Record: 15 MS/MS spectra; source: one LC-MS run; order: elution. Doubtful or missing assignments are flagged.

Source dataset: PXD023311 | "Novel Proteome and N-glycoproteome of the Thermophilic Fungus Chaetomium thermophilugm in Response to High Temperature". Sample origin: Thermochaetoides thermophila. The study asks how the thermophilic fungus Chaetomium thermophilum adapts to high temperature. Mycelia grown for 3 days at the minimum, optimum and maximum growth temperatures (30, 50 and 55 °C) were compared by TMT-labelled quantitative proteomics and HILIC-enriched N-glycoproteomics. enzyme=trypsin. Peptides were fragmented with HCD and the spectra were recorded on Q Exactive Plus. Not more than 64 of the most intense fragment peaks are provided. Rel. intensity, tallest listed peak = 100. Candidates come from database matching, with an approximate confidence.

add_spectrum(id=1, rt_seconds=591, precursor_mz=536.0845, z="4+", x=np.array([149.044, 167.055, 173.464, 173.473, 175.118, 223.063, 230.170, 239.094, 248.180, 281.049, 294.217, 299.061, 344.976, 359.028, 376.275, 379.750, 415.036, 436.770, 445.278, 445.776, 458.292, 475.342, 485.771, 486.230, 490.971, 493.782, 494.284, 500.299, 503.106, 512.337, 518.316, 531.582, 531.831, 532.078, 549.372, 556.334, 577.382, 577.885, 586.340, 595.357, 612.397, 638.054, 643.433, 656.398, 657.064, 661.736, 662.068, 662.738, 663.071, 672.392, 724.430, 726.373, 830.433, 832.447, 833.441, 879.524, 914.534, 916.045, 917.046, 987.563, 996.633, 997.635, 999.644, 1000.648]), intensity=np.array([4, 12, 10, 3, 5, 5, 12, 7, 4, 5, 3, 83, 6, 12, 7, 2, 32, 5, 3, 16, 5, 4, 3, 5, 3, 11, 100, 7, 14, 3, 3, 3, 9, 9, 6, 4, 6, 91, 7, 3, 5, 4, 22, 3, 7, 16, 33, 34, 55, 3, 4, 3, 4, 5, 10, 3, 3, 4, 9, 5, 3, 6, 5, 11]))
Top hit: [TMT6plex]-K[TMT6plex]GNNN[Deamidated]GPK[TMT6plex]PAVK[TMT6plex] - 99%
Molecular formula: C84[13C]16H169N21[15N]4O25
Matched peaks: 494.284 is b5^2; 577.885 is y7^2; 643.433 is y4; 230.170 is tag ion; 532.078 is parent-NH3^4 isotope; 531.831 is parent-NH3^4; 500.299 is b8^3; 376.275 is y1; 549.372 is y6^2; 987.563 is b5; 436.770 is b4^2; 556.334 is b10^3; 475.342 is y2; 512.337 is int(GPK[TMT6plex]); 294.217 is b1^2; 531.582 is parent-H2O^4; 485.771 is b5-NH3^2; 379.750 is b3^2

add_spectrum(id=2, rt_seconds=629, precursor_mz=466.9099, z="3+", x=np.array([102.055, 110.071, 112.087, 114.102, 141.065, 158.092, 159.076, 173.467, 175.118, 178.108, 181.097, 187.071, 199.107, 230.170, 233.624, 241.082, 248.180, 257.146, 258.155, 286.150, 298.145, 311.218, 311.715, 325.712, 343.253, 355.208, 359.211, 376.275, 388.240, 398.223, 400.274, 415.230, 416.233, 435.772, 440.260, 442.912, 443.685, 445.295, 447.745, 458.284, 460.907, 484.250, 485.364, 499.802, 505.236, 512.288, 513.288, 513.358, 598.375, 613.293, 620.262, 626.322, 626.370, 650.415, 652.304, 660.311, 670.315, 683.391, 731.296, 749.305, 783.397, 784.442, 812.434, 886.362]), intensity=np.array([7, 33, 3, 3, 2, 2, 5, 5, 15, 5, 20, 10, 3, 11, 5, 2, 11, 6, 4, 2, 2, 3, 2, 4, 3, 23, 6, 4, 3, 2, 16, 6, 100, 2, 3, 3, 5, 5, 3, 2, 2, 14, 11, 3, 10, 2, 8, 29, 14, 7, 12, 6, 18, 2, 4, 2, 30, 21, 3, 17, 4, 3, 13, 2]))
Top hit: [TMT6plex]-LGIHEDSQN[Deamidated]R - 85%; [TMT6plex]-LGIHEDSQ[Deamidated]NR - 10%
Too few site-determining ions to place the modification firmly.
Molecular formula: C55[13C]4H96N17[15N]O21
Matched peaks (first sequence): 110.071 is imm(H); 513.358 is b3; 749.305 is y6; 400.274 is b2; 175.118 is y1; 620.262 is y5; 230.170 is tag ion; 485.364 is a3; 505.236 is y4; 102.055 is imm(E); 443.685 is y7^2; 325.712 is b4^2; 112.087 is imm(R-NH3); 731.296 is y6-H2O; 343.253 is b1; 447.745 is b6^2; 158.092 is y1-NH3; 460.907 is parent-H2O^3; 886.362 is y7; 650.415 is b4

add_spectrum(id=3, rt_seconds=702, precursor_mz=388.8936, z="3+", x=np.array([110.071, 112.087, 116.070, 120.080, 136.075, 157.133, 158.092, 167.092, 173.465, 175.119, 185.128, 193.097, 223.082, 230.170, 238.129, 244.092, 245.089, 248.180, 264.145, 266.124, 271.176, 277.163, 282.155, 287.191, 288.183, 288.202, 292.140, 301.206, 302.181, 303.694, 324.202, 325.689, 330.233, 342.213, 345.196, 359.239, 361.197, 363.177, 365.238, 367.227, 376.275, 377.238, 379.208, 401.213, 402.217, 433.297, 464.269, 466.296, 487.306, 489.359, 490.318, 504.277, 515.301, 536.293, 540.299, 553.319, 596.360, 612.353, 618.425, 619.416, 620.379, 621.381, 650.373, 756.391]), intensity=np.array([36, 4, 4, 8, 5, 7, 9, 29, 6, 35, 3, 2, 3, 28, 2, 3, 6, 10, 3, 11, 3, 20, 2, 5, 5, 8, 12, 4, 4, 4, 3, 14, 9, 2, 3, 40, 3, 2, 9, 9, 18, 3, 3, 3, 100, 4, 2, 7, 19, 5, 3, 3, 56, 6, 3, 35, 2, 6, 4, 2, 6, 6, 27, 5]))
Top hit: [TMT6plex]-GDLPH[Carbamidomethyl]AIR - 90%
Molecular formula: C48[13C]4H86N15[15N]O14
Matched peaks: 402.217 is b2; 515.301 is b3; 359.239 is y3; 110.071 is imm(H); 553.319 is y4; 175.119 is y1; 230.170 is tag ion; 650.373 is y5; 277.163 is y4^2; 487.306 is a3; 325.689 is y5^2; 292.140 is int(PH[Carbamidomethyl]); 266.124 is int(H[Carbamidomethyl]A); 158.092 is y1-NH3; 288.202 is y2; 157.133 is int(AI-CO); 612.353 is b4; 536.293 is y4-NH3; 287.191 is b1; 112.087 is imm(R-NH3); 185.128 is int(AI); 264.145 is int(PH[Carbamidomethyl]-CO); 271.176 is y2-NH3; 379.208 is int(H[Carbamidomethyl]AI); 238.129 is int(H[Carbamidomethyl]A-CO); 363.177 is int(PH[Carbamidomethyl]A); 342.213 is y3-NH3

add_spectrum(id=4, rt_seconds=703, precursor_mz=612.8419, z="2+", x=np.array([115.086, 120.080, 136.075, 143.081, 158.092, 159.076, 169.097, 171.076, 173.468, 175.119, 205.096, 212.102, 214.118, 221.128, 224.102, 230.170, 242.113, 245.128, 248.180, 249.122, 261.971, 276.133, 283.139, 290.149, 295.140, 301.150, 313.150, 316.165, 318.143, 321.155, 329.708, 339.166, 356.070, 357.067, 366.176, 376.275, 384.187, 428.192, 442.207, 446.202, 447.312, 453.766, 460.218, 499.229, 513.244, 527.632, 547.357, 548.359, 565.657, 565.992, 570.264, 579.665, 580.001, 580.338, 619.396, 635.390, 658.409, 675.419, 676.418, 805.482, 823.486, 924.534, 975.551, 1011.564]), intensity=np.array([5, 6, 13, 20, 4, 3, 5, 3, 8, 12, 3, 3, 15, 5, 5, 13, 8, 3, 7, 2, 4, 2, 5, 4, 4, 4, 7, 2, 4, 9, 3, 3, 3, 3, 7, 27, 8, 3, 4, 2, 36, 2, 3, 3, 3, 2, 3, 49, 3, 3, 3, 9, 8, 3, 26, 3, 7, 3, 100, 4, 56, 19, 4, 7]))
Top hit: AAASTFGATAK[TMT6plex] - 99%
Molecular formula: C51[13C]4H90N13[15N]O17
Matched peaks: 676.418 is y5; 823.486 is y6; 548.359 is y3; 447.312 is y2; 376.275 is y1; 619.396 is y4; 143.081 is b2; 924.534 is y7; 214.118 is b3; 230.170 is tag ion; 384.187 is b5-H2O; 658.409 is y5-H2O; 1011.564 is y8; 120.080 is imm(F); 283.139 is b4-H2O; 115.086 is a2; 221.128 is int(TF-CO); 301.150 is b4; 805.482 is y6-H2O; 205.096 is int(FG); 159.076 is int(AS); 329.708 is y5-H2O^2; 249.122 is int(TF); 276.133 is int(FGA); 453.766 is y7-H2O^2

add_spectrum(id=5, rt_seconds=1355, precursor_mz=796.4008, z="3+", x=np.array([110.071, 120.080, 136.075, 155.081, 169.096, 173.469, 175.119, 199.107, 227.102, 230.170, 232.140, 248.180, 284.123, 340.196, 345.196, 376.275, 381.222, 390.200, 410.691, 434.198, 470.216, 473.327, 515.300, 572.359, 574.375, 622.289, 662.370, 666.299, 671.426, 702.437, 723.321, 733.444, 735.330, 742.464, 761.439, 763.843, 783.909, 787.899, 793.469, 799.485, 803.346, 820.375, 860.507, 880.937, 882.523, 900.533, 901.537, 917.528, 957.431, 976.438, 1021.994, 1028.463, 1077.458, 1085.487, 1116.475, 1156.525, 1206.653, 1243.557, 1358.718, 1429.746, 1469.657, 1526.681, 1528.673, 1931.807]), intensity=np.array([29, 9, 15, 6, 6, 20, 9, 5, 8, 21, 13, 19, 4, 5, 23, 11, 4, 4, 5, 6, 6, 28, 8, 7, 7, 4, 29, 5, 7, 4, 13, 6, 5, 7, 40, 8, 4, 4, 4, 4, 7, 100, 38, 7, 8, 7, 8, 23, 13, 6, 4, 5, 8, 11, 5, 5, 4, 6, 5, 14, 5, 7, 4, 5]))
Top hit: [TMT6plex]-N[Deamidated]GLFVVGPESAGAHPGPAC[Carbamidomethyl]YR at M+1 - 90%
Molecular formula: C103[13C]4H161N28[15N]O31S
Matched peaks: 820.375 is y7; 761.439 is b5; 860.507 is b6; 110.071 is imm(H); 662.370 is b4; 345.196 is b1; 917.528 is b7; 230.170 is tag ion; 136.075 is imm(Y); 1429.746 is b13; 723.321 is y6; 957.431 is y8; 1085.487 is y10; 120.080 is imm(F); 175.119 is y1; 227.102 is int(PE); 515.300 is b3; 763.843 is y15^2; 1526.681 is y15; 803.346 is y7-NH3; 169.096 is int(PA); 1243.557 is y12; 155.081 is int(GP); 733.444 is a5; 666.299 is y5; 1028.463 is y9; 735.330 is y14^2; 1156.525 is y11; 1469.657 is y14; 410.691 is y7^2; 199.107 is int(PE-CO); 1358.718 is b12; 284.123 is int(GPE); 783.909 is b14^2; 622.289 is y12^2

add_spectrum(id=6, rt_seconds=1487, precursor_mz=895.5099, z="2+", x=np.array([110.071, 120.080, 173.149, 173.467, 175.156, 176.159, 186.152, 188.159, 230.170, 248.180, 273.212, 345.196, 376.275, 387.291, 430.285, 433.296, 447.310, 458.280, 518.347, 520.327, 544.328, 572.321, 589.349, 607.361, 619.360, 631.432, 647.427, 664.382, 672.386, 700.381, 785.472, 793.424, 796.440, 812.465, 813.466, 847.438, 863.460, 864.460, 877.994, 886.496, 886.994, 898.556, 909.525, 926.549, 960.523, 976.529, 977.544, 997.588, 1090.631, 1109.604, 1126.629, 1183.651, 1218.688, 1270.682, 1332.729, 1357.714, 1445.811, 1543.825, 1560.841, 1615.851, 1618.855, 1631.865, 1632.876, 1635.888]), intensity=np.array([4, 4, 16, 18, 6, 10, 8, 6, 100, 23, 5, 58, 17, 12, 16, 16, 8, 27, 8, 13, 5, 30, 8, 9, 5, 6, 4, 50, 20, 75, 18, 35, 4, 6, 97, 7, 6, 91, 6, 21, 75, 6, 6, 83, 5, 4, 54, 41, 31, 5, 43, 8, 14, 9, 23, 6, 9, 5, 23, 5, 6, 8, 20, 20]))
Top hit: no reliable match

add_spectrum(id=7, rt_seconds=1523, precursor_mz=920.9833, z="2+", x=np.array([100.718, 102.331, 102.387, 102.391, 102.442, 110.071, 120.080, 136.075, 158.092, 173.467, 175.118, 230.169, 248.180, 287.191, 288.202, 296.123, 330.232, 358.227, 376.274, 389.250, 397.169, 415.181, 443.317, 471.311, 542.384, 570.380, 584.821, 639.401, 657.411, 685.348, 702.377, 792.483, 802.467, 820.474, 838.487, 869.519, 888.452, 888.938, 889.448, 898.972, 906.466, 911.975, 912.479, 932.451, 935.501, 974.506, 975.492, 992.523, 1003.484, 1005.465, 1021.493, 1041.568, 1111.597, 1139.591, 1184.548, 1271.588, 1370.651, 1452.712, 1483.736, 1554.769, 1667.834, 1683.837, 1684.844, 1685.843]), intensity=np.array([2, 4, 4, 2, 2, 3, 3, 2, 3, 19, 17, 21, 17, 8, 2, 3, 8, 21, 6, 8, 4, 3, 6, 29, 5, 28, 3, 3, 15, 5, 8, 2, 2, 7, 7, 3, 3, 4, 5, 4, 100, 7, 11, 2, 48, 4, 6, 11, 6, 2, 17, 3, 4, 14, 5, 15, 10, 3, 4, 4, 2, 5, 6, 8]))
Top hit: [TMT6plex]-GALVSYN[Deamidated]GFPSETLR - 99%
Molecular formula: C80[13C]4H130N19[15N]O26
Matched peaks: 906.466 is y8; 935.501 is b7; 471.311 is b3; 570.380 is b4; 230.169 is tag ion; 358.227 is b2; 175.118 is y1; 1021.493 is y9; 1271.588 is y11; 657.411 is b5; 1139.591 is b9; 912.479 is parent-H2O^2 isotope; 992.523 is b8; 1370.651 is y12; 702.377 is y6; 330.232 is a2; 389.250 is y3; 287.191 is b1; 820.474 is b6; 911.975 is parent-H2O^2; 443.317 is a3; 1003.484 is y9-H2O; 975.492 is b8-NH3; 1184.548 is y10; 542.384 is a4; 685.348 is y6-NH3; 1111.597 is a9; 1554.769 is y14; 1483.736 is y13; 974.506 is b8-H2O; 415.181 is int(PSET); 639.401 is b5-H2O; 888.452 is y8-H2O; 120.080 is imm(F); 158.092 is y1-NH3; 1452.712 is b12; 288.202 is y2; 136.075 is imm(Y); 802.467 is b6-H2O; 792.483 is a6

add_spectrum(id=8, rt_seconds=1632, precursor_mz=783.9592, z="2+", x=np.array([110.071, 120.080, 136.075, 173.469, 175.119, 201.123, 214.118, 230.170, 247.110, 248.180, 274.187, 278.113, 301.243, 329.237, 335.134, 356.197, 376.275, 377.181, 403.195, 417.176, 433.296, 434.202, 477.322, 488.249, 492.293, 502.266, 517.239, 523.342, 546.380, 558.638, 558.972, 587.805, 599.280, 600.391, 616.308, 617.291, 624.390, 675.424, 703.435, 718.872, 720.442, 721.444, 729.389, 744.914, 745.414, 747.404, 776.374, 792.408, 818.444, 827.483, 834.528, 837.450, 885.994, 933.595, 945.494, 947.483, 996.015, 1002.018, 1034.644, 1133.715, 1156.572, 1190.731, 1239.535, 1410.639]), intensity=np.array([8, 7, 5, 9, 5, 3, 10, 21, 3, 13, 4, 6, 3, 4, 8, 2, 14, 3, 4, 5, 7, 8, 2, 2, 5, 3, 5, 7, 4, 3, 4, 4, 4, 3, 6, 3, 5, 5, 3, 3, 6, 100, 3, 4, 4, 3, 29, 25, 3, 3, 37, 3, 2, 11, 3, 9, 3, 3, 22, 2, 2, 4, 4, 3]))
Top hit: VNYGVTVLPTFK[TMT6plex] - 99%
Molecular formula: C72[13C]4H120N15[15N]O19
Matched peaks: 721.444 is y4; 834.528 is y5; 1034.644 is y7; 230.170 is tag ion; 376.275 is y1; 933.595 is y6; 214.118 is b2; 434.202 is b4; 335.134 is int(NYG); 523.342 is y2; 120.080 is imm(F); 278.113 is int(NY); 616.308 is b6-H2O; 624.390 is y3; 417.176 is b4-NH3; 136.075 is imm(Y); 1190.731 is y9; 201.123 is int(VT); 703.435 is y4-H2O; 617.291 is b6-NH3; 377.181 is b3; 1133.715 is y8

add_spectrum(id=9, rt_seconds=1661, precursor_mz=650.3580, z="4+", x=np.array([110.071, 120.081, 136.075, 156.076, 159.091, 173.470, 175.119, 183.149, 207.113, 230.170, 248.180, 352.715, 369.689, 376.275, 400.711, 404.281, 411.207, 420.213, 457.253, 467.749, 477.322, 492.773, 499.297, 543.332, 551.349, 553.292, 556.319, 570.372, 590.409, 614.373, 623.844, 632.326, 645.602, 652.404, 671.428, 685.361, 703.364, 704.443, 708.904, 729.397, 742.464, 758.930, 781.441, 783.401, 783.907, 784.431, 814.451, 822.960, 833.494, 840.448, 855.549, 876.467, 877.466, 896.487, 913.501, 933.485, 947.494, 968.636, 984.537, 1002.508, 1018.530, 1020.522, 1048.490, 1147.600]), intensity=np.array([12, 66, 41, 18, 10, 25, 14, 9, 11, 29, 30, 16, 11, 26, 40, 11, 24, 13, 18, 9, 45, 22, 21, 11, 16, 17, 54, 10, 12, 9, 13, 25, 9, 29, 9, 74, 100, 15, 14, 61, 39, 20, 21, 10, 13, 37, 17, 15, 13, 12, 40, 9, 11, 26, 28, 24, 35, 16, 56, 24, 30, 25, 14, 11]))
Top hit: unassigned

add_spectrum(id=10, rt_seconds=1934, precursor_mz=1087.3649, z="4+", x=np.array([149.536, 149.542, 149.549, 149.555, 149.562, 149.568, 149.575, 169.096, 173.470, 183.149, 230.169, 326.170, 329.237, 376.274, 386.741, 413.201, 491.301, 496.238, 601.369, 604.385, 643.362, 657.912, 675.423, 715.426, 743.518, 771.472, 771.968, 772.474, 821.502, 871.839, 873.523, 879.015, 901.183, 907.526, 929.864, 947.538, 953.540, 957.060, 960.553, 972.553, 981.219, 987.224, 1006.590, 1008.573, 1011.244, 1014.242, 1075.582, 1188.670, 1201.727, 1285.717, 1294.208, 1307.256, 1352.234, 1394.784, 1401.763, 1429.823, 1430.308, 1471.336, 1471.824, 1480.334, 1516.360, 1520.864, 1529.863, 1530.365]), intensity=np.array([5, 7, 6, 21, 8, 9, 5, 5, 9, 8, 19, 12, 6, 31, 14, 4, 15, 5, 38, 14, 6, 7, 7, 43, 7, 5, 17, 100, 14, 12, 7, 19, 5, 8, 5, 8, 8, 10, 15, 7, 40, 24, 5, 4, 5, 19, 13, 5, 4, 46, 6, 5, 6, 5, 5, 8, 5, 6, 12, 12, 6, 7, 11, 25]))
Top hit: [TMT6plex]-VGK[TMT6plex]PFVDIDIVDGVVK[TMT6plex]EDSSATVPIDSTPALDK[TMT6plex] at M+3 - 99%
Molecular formula: C184[13C]16H328N40[15N]4O61
Matched peaks: 772.474 is y5; 1285.717 is y10; 715.426 is b9^2; 601.369 is b7^2; 376.274 is y1; 1530.365 is b23^2 isotope; 987.224 is b22^3; 230.169 is tag ion; 879.015 is b12^2; 771.968 is b10^2; 491.301 is y2; 960.553 is y7; 821.502 is b11^2; 604.385 is y3; 386.741 is y5^2; 1075.582 is y8; 1471.824 is b22-NH3^2; 1480.334 is b22^2; 871.839 is b18^3; 326.170 is int(PID); 1529.863 is b23^2; 957.060 is b14^2; 953.540 is b21^3; 907.526 is b13^2; 675.423 is y4; 1520.864 is b23-H2O^2; 743.518 is b3; 873.523 is y6; 657.912 is b8^2; 1294.208 is y21^2; 1471.336 is b22-H2O^2; 643.362 is y10^2; 329.237 is b1; 929.864 is b20^3; 1188.670 is y9; 169.096 is int(PA); 1006.590 is b15^2; 1307.256 is b18^2; 413.201 is int(PIDS); 1201.727 is b7

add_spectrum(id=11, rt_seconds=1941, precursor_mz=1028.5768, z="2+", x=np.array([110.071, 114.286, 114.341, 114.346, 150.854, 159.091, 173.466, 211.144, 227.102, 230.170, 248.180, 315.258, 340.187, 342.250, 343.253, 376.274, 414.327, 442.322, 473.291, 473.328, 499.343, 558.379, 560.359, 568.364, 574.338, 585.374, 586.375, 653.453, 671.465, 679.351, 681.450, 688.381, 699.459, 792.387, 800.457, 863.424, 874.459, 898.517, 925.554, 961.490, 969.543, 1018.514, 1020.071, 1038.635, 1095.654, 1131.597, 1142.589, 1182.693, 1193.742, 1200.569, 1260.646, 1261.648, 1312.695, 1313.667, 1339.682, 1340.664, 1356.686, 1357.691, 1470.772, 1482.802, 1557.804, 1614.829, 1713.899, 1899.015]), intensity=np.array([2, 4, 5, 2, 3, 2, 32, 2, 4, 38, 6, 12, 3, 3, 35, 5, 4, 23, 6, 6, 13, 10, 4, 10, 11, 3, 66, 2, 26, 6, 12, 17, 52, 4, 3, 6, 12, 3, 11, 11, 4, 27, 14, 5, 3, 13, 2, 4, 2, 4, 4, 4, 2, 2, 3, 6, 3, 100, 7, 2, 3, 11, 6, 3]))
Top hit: [TMT6plex]-LVGSIPELGSWNTN[Ammonia-loss]K[TMT6plex] - 75%; something else - 25%
Matched peaks: 1357.691 is y10; 586.375 is b4; 699.459 is b5; 230.170 is tag ion; 343.253 is b1; 1018.514 is y7; 671.465 is a5; 442.322 is b2; 688.381 is y4; 1020.071 is parent-NH3^2; 1131.597 is y8; 499.343 is b3; 874.459 is y5; 681.450 is b5-H2O; 315.258 is a1; 1614.829 is y13; 574.338 is y3; 925.554 is b7; 961.490 is y6; 568.364 is b4-H2O; 558.379 is a4; 1470.772 is y11; 679.351 is y10^2; 473.291 is y2; 1340.664 is y10-NH3; 1713.899 is y14; 376.274 is y1; 1038.635 is b8; 1261.648 is y9 isotope; 1260.646 is y9; 227.102 is int(PE); 1182.693 is b10; 414.327 is a2; 1339.682 is y10-H2O; 1557.804 is y12; 340.187 is int(IPE); 1095.654 is b9; 211.144 is int(IP); 159.091 is imm(W); 1482.802 is b12

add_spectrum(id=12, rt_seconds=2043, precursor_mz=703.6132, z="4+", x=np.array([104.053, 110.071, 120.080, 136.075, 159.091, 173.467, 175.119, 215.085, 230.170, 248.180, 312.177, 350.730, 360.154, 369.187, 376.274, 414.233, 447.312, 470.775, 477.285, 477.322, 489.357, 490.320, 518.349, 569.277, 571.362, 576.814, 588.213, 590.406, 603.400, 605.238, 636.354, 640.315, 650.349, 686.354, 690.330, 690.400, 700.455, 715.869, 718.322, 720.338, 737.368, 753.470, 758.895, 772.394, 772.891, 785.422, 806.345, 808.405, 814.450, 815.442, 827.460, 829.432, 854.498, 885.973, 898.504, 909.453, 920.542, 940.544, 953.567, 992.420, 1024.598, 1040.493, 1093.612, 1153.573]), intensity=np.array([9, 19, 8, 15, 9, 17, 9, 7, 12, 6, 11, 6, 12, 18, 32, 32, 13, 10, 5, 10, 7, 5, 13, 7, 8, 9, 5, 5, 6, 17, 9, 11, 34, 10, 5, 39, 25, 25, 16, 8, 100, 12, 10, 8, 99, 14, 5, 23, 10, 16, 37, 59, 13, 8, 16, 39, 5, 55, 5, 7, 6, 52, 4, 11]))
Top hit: [TMT6plex]-LFAEHIPDFMNLIMTAPAQEHR at M+1 - 99%
Molecular formula: C124[13C]4H197N32[15N]O34S2
Matched peaks: 737.368 is y6; 772.891 is b11^2; 829.432 is b12^2; 940.544 is b6; 1040.493 is y9; 909.453 is y8; 690.400 is b4; 827.460 is b5; 650.349 is b9^2; 414.233 is b5^2; 715.869 is b10^2; 808.405 is y7; 110.071 is imm(H); 369.187 is y6^2; 605.238 is int(PDFMN); 718.322 is int(PDFMNL); 360.154 is int(PDF); 230.170 is tag ion; 1153.573 is y10; 640.315 is y5; 312.177 is y2; 470.775 is b6^2; 104.053 is imm(M); 175.119 is y1; 576.814 is b8^2; 720.338 is y6-NH3; 120.080 is imm(F); 885.973 is b13^2; 569.277 is y4; 490.320 is b2

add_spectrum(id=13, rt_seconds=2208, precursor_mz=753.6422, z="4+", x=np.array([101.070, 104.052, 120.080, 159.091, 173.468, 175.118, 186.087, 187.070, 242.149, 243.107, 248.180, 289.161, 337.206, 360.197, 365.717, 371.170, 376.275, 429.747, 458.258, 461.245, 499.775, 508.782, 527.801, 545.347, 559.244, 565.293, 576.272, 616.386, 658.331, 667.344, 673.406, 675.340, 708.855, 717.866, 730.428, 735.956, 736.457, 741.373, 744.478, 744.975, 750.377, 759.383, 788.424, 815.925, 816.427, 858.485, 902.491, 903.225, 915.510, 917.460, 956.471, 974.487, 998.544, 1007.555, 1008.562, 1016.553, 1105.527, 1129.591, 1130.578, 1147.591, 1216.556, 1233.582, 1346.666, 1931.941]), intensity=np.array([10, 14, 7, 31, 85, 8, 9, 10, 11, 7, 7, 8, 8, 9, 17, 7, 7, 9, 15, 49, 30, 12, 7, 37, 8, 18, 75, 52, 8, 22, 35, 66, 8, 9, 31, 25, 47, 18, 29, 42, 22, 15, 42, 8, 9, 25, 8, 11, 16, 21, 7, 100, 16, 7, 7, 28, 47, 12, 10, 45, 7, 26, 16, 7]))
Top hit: [TMT6plex]-TTIAGGQGTMW[Oxidation]TTLLQMGELVDTANR at M+1 - 75%; [TMT6plex]-TTIAGGQGTM[Oxidation]WTTLLQMGELVDTANR at M+1 - 10%
Too few site-determining ions to place the modification firmly.
Matched peaks (first sequence): 974.487 is y9; 576.272 is y5; 675.340 is y6; 616.386 is b4; 461.245 is y4; 1105.527 is y10; 1147.591 is b10; 788.424 is y7; 545.347 is b3; 673.406 is b5; 159.091 is imm(W); 730.428 is b6; 1016.553 is b9; 1233.582 is y11; 858.485 is b7; 917.460 is y8; 1346.666 is y12; 998.544 is b9-H2O; 915.510 is b8; 104.052 is imm(M); 1129.591 is b10-H2O; 242.149 is int(LQ); 101.070 is imm(Q); 187.070 is int(GE); 186.087 is int(GQ); 360.197 is y3; 175.118 is y1; 289.161 is y2; 559.244 is y5-NH3; 1216.556 is y11-NH3; 956.471 is y9-H2O; 243.107 is int(GGQ)

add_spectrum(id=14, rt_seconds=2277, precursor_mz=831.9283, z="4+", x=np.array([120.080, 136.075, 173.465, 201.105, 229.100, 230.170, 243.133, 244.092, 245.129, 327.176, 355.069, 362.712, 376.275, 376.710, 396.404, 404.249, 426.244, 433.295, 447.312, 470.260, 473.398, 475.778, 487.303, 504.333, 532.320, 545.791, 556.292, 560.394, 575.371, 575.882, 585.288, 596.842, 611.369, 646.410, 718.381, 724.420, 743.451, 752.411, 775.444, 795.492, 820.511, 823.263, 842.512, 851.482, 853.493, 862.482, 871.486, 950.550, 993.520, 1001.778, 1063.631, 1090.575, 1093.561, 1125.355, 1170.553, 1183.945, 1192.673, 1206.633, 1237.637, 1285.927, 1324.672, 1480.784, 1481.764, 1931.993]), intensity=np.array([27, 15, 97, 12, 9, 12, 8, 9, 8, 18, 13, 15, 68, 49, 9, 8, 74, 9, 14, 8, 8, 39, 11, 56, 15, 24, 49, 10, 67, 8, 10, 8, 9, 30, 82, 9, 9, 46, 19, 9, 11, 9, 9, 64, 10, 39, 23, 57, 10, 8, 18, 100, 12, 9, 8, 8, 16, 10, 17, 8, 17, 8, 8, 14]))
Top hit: [TMT6plex]-DPNPVVVLENELMYGVSFPMSEAAQK[TMT6plex] at M+2 - 75%; [TMT6plex]-DPNPVVVLEN[Deamidated]ELMYGVSFPMSEAAQK[TMT6plex] at M+1 - 15%
The 1 Da shift has two readings: isotope or deamidation.
Matched peaks (first sequence): 1090.575 is y8; 376.275 is y1; 575.371 is y3; 851.482 is b6; 950.550 is b7; 504.333 is y2; 556.292 is b3; 752.411 is b5; 862.482 is y6; 646.410 is y4; 120.080 is imm(F); 545.791 is y8^2; 775.444 is y5; 1063.631 is b8; 1324.672 is y10; 1237.637 is y9; 1192.673 is b9; 136.075 is imm(Y); 201.105 is int(PM-CO); 230.170 is tag ion; 487.303 is y2-NH3; 993.520 is y7; 229.100 is int(PM); 724.420 is a5; 244.092 is int(EN); 243.133 is int(LE); 245.129 is int(LM)

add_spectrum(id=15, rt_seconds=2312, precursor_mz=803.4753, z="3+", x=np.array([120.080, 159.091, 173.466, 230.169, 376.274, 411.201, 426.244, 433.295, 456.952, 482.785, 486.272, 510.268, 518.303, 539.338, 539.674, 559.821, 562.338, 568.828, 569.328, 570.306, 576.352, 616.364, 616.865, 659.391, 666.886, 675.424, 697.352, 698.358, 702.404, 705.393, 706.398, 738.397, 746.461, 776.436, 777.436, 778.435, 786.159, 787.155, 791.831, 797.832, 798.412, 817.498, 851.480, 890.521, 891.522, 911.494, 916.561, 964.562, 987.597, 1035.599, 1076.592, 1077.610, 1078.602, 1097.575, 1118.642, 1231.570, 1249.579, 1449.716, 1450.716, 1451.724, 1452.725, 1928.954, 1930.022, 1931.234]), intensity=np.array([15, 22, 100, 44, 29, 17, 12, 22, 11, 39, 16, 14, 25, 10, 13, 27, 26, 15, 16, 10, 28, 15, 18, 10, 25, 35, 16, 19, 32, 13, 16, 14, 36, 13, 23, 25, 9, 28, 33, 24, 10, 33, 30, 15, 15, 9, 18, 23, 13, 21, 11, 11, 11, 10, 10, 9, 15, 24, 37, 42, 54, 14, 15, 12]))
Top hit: [TMT6plex]-NPEPALLATLTAAVAALE[Carbamidomethyl]K[TMT6plex] - 90%
Molecular formula: C103[13C]8H188N24[15N]2O32
Matched peaks: 230.169 is tag ion; 746.461 is y4; 675.424 is y3; 817.498 is y5; 851.480 is b6; 376.274 is y1; 562.338 is y2; 964.562 is b7; 1035.599 is b8; 916.561 is y6; 738.397 is b5; 987.597 is y7; 570.306 is b3; 1118.642 is b9-H2O